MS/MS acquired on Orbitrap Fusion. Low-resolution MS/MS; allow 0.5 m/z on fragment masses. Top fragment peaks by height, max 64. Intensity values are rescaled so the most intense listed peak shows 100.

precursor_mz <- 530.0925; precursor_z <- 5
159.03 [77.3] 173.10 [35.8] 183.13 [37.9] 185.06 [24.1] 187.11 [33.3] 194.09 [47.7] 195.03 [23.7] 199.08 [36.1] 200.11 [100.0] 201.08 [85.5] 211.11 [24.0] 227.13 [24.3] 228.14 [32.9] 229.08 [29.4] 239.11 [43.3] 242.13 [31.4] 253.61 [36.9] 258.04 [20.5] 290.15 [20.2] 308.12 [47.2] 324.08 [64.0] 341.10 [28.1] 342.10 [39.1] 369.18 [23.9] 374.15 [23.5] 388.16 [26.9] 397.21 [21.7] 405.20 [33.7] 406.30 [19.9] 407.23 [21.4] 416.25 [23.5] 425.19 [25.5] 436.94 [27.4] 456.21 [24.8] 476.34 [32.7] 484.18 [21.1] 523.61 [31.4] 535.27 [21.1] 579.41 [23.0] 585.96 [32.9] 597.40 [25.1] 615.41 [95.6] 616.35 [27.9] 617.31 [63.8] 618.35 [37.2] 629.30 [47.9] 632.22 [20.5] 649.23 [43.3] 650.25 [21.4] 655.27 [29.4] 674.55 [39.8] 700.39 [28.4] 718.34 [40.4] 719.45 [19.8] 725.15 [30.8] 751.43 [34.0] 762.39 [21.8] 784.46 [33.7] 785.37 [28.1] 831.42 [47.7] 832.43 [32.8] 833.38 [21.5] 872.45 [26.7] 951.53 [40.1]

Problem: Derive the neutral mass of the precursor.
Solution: It comes to 2645.426 Da, via (m/z − 1.00728) × 5.

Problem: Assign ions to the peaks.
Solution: 242.13 is y2 +SK[Label:13C(6)15N(2)]; 615.41 is y5 +PLY; 751.43 is y6 +K[Label:13C(6)15N(2)]; 951.53 is y8 +SI; 674.55 is y12^2; 725.15 is y13^2 +T; 629.30 is y16^3 +IWH; 194.09 is b2 +GK[Label:13C(6)15N(2)]; 308.12 is b3 +N; 649.23 is b6 +PED; 762.39 is b7 +L; 597.40 is y5-H2O; 290.15 is b3-H2O; 632.22 is b6-NH3; 388.16 is b4-NH3 or y3-NH3; 405.20 is y3 or b4; 159.03 is immonium W; 616.35 is y5 M+1

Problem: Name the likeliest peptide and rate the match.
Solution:
1. GK[Label:13C(6)15N(2)]NPEDLIWHTPEGISIK[Label:13C(6)15N(2)]PLYSK[Label:13C(6)15N(2)]	very high